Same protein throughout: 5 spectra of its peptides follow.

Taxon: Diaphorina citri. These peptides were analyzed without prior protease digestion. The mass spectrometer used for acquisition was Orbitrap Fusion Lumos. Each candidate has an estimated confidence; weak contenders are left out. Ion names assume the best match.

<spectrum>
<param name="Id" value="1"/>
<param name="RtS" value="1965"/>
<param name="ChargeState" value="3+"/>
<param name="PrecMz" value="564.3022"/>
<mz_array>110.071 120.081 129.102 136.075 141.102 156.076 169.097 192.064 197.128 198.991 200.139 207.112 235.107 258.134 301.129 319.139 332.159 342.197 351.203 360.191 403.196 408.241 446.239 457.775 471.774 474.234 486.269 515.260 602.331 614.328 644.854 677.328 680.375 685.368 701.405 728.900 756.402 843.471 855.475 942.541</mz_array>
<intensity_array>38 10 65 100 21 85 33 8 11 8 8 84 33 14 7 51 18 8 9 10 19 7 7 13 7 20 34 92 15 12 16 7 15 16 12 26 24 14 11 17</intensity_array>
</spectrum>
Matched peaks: 156.076 is y1; 319.139 is y2; 515.260 is y4; 258.134 is y4^2; 614.328 is y5; 685.368 is y6; 756.402 is y7; 855.475 is y8; 644.854 is y12^2; 680.375 is y13^2; 728.900 is y14^2; 486.269 is y14^3; 235.107 is b2; 332.159 is b3; 403.196 is b4; 301.129 is y2-H2O; 207.112 is a2; 141.102 is internal-AP-CO; 169.097 is internal-AP; 197.128 is internal-VP; 200.139 is internal-AK; 360.191 is internal-PVY; 474.234 is internal-PAYAA; 602.331 is internal-PAYAAK; 110.071 is immonium H; 136.075 is immonium Y
First choice: YAPAYAAKVAAVPVYH, probability 99%

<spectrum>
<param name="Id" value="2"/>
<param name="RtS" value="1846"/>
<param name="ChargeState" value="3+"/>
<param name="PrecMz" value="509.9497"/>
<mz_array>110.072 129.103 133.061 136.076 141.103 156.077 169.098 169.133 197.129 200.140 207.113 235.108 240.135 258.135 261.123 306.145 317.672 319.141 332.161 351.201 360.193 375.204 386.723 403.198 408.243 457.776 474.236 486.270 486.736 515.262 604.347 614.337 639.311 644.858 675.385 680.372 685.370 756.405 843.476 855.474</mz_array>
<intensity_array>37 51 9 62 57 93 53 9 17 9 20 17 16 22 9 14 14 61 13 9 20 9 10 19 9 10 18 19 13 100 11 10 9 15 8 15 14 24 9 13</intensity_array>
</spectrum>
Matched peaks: 156.077 is y1; 319.141 is y2; 515.262 is y4; 258.135 is y4^2; 614.337 is y5; 685.370 is y6; 756.405 is y7; 855.474 is y8; 644.858 is y12^2; 680.372 is y13^2; 486.270 is y14^3; 169.098 is b2; 240.135 is b3; 403.198 is b4; 474.236 is b5; 386.723 is b8^2; 843.476 is b9; 141.103 is a2; 375.204 is a4; 169.133 is internal-VP-CO; 197.129 is internal-VP; 200.140 is internal-AK; 207.113 is internal-AY-CO; 235.108 is internal-AY; 306.145 is internal-AYA; 332.161 is internal-PAY; 360.193 is internal-PVY; 110.072 is immonium H; 136.076 is immonium Y
First choice: APAYAAKVAAVPVYH, probability 99%

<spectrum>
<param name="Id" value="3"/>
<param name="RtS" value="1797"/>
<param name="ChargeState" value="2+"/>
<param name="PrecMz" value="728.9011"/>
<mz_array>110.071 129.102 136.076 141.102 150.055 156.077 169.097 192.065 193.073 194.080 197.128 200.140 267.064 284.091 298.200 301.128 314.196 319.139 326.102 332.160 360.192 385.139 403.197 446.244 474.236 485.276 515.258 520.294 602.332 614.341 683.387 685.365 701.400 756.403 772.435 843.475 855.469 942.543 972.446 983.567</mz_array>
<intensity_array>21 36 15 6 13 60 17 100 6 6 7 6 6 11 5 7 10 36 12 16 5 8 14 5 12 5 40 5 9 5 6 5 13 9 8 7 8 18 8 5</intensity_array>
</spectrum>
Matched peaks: 156.077 is y1; 319.139 is y2; 515.258 is y4; 614.341 is y5; 685.365 is y6; 756.403 is y7; 855.469 is y8; 983.567 is y9; 169.097 is b2; 332.160 is b3; 403.197 is b4; 474.236 is b5; 602.332 is b6; 701.400 is b7; 772.435 is b8; 843.475 is b9; 942.543 is b10; 520.294 is b11^2; 301.128 is y2-H2O; 683.387 is b7-H2O; 141.102 is a2; 197.128 is internal-VP; 200.140 is internal-AK; 360.192 is internal-PVY; 110.071 is immonium H; 136.076 is immonium Y
First choice: PAYAAKVAAVPVYH, probability 99%

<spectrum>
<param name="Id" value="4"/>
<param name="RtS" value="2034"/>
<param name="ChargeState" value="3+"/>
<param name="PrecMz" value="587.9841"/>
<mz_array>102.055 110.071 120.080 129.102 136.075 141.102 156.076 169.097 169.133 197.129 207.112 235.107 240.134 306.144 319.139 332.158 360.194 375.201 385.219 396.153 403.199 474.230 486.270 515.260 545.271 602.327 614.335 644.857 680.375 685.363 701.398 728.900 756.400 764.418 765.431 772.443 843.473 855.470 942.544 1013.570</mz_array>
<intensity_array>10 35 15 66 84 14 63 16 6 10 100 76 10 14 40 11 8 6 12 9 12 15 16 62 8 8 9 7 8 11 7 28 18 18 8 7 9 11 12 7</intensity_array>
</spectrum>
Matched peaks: 156.076 is y1; 319.139 is y2; 515.260 is y4; 614.335 is y5; 685.363 is y6; 756.400 is y7; 855.470 is y8; 644.857 is y12^2; 680.375 is y13^2; 728.900 is y14^2; 486.270 is y14^3; 764.418 is y15^2; 235.107 is b2; 306.144 is b3; 403.199 is b4; 474.230 is b5; 207.112 is a2; 375.201 is a4; 141.102 is internal-AP-CO; 169.097 is internal-AP; 169.133 is internal-VP-CO; 197.129 is internal-VP; 240.134 is internal-APA; 332.158 is internal-YAP; 360.194 is internal-PVY; 602.327 is internal-PAYAAK; 110.071 is immonium H; 136.075 is immonium Y
First choice: AYAPAYAAKVAAVPVYH, probability 99%

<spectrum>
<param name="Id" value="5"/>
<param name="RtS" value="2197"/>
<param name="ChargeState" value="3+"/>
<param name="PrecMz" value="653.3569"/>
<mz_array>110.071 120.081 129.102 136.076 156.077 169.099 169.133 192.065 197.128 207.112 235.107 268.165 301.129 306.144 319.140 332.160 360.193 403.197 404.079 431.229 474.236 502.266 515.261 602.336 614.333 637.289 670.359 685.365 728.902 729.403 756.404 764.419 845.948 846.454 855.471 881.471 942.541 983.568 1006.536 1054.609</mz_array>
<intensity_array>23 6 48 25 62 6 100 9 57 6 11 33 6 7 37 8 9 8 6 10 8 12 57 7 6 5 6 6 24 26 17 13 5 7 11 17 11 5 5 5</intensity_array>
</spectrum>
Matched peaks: 156.077 is y1; 319.140 is y2; 515.261 is y4; 614.333 is y5; 685.365 is y6; 756.404 is y7; 855.471 is y8; 983.568 is y9; 1054.609 is y10; 728.902 is y14^2; 764.419 is y15^2; 845.948 is y16^2; 881.471 is y17^2; 197.128 is b2; 268.165 is b3; 431.229 is b4; 502.266 is b5; 670.359 is b7; 301.129 is y2-H2O; 169.133 is a2; 169.099 is internal-AP; 207.112 is internal-AY-CO; 235.107 is internal-AY; 306.144 is internal-AYA; 332.160 is internal-YAP; 360.193 is internal-PVY; 403.197 is internal-AYAP; 474.236 is internal-PAYAA; 110.071 is immonium H; 136.076 is immonium Y; 729.403 is y14^2 isotope; 846.454 is y16^2 isotope
First choice: PVAYAPAYAAKVAAVPVYH, probability 99%

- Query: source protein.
  Cuticle protein 7-like (LOC103519424, A0A1S3DIR9).

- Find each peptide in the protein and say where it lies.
  PVAYAPAYAAKVAAVPVYH (175-193), AYAPAYAAKVAAVPVYH (177-193), YAPAYAAKVAAVPVYH (178-193), APAYAAKVAAVPVYH (179-193), PAYAAKVAAVPVYH (180-193).

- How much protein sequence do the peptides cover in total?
  Of the 194 residues in the protein, the peptides cover 19, or 10%.